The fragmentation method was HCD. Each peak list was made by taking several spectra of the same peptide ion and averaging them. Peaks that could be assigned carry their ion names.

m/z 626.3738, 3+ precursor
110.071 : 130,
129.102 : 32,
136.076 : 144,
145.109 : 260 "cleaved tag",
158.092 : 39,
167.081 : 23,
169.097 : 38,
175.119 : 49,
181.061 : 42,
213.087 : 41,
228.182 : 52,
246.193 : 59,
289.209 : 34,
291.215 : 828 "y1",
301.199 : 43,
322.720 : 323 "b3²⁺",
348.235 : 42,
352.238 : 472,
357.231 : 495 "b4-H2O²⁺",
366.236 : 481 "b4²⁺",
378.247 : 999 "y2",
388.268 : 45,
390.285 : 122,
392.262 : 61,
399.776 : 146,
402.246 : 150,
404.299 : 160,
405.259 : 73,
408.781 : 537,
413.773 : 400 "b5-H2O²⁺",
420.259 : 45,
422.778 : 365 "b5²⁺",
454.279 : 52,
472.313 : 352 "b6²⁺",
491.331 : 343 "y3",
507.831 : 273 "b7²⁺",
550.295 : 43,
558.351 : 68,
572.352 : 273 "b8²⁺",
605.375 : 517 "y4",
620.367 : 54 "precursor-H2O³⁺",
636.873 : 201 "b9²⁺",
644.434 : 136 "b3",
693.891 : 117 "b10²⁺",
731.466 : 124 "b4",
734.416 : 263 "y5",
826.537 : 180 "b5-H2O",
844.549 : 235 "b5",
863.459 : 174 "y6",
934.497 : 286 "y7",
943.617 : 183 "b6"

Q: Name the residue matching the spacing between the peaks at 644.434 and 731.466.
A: The two peaks differ by 87.032; this matches serine (S), residue mass 87.032.

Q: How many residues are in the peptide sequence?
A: It contains 13 residues.

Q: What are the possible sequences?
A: (+144.10)-K(+144.10)INSLVAEENLSK(+144.10)
Probability correct: 99%